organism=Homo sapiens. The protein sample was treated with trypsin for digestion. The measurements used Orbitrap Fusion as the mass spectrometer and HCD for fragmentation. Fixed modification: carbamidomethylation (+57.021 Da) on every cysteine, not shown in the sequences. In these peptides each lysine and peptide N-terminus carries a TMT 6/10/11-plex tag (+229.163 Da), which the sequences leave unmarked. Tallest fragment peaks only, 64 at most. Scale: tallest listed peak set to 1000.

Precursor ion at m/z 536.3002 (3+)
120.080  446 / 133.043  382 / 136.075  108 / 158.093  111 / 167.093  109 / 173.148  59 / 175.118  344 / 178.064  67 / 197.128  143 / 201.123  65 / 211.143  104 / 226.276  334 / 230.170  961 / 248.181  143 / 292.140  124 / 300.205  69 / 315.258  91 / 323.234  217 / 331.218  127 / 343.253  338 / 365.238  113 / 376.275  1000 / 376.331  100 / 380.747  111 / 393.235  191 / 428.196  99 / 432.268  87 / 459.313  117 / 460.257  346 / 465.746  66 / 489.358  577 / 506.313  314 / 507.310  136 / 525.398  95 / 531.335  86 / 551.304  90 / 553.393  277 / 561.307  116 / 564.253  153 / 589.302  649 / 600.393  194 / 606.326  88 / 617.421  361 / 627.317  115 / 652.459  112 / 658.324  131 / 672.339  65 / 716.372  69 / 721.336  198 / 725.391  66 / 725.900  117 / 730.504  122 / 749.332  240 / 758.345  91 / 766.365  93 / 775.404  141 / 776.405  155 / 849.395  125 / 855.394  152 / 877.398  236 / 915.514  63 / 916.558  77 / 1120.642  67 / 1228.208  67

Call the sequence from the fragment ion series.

The precursor ion (m/z 536.3002, charge 3+) has a neutral mass of 1605.879 Da.

y series read C-terminus first; origin at water plus a proton (19.018):
y1 376.275: +357.257 = K(+229.16)
y2 489.358: +113.083 = L/I
y3 617.421: +128.063 = Q
y4 730.504: +113.083 = L/I
Between the last y ion and the whole peptide (MH+): 876.38 = a stretch of undetermined residues

The b series is read from the N-terminus and starts from a proton (1.007):
b1 331.218: +330.211 = T with the terminal +229.16
b2 460.257: +129.039 = E
b3 589.302: +129.045 = E
b4 749.332: +160.030 = C(+57.02)
b5 877.398: +128.066 = Q

The peptide comes out as TEECQLQLK, calculated mass 1605.880 Da. Caveat: nothing in these steps tells L from I.

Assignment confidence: 99%
What each peak is: 376.275 -> y(1) | 489.358 -> y(2) | 617.421 -> y(3) | 730.504 -> y(4) | 331.218 -> b(1) | 460.257 -> b(2) | 589.302 -> b(3) | 749.332 -> b(4) | 877.398 -> b(5) | 600.393 -> y(3)-NH3 | 432.268 -> a(2) | 561.307 -> a(3) | 721.336 -> a(4) | 849.395 -> a(5) | 133.043 -> imm(C(cam)) | 230.170 -> cleaved tag